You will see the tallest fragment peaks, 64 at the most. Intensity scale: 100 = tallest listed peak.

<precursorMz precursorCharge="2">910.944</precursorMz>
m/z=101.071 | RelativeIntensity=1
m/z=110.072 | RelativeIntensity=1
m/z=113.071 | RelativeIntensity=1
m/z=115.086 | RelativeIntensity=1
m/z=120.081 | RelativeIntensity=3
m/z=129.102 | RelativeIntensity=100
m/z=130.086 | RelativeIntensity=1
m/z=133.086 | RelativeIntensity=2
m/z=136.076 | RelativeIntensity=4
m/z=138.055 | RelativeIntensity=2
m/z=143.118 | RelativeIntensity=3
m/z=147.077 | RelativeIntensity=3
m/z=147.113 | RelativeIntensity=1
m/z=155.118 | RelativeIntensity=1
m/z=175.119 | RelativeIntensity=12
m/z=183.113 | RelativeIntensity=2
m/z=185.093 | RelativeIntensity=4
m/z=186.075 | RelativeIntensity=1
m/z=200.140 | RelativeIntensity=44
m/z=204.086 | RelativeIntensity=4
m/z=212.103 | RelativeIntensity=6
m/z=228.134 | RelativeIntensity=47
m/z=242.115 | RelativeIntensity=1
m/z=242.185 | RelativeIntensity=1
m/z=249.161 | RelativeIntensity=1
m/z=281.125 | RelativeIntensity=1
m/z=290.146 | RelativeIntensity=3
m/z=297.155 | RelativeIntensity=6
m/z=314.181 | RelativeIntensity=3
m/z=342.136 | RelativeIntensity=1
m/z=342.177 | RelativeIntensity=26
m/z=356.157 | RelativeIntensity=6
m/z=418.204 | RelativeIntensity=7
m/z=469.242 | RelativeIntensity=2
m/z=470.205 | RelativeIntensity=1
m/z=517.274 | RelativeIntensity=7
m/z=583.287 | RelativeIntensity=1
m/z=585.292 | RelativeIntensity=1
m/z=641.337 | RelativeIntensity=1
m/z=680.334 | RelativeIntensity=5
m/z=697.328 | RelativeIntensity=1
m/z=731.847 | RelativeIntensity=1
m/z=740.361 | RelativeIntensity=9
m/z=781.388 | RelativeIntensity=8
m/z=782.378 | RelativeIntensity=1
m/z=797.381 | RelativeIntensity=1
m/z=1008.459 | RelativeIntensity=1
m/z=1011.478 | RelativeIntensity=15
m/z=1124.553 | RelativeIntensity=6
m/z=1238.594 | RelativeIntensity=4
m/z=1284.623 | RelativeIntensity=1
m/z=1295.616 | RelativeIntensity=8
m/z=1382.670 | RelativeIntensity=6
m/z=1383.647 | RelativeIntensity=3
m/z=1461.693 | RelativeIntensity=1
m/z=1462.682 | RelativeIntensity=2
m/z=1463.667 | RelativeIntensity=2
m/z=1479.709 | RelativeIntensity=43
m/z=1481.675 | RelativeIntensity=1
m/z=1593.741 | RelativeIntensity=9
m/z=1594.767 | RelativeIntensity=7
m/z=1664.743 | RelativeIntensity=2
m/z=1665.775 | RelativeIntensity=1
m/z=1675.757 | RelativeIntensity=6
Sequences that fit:
1. (+57.02)-VANPSGNLTETYVQDR [fair]
Peak assignments: 101.071 is imm. Q | 129.102 is a1+ | 136.076 is imm. Y | 175.119 is y1+ | 185.093 is int(PS) | 200.140 is a2+ | 212.103 is int(NP) | 228.134 is b2+ | 242.115 is int(PSG) | 290.146 is y2+ | 314.181 is a3+ | 342.177 is b3+ | 356.157 is int(NPSG) | 418.204 is y3+ | 469.242 is int(PSGNL) | 517.274 is y4+ | 583.287 is b6+ | 680.334 is y5+ | 697.328 is b7+ | 731.847 is y13-NH3++ | 740.361 is y13++ | 781.388 is y6+ | 797.381 is y14++ | 1011.478 is y8+ | 1124.553 is y9+ | 1238.594 is y10+ | 1295.616 is y11+ | 1382.670 is y12+ | 1461.693 is y13-H2O+ | 1462.682 is y13-NH3+ | 1479.709 is y13+ | 1593.741 is y14+

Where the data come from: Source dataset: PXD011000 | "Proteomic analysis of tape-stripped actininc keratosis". The analysed material came from Homo sapiens. Sample conditions: material: skin stratum corneum (tape strip); clinical group: actinic keratosis lesion. Protein digestion was performed with trypsin. Measured on Q Exactive (HCD).